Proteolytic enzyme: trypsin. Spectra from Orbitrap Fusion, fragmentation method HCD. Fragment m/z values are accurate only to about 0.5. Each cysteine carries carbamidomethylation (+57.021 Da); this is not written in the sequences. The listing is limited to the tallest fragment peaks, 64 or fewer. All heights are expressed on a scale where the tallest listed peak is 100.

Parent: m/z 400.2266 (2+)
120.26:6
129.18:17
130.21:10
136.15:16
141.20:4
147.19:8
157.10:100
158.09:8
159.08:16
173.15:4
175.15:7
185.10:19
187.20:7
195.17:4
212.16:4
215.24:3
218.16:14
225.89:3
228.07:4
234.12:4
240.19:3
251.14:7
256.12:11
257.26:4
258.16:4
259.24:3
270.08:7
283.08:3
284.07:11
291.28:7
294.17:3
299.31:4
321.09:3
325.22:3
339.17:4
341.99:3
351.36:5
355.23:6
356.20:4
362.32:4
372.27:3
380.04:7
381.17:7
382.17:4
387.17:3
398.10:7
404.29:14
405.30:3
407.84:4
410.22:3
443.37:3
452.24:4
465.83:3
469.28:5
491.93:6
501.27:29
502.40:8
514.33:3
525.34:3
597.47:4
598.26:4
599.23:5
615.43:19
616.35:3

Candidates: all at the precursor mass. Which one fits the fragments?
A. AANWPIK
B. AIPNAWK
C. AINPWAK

Choice C (AINPWAK). Compare the matched b and y ions: 3 for A, 5 for B and 8 for C.

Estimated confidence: 98%
Peaks accounted for: y1 = 147.19; y2 = 218.16; y3 = 404.29; y4 = 501.27; y5 = 615.43; b2 = 185.10; y1-H2O = 129.18; a2 = 157.10; imm W = 159.08; y3 isotope = 405.30; y4 isotope = 502.40; y5 isotope = 616.35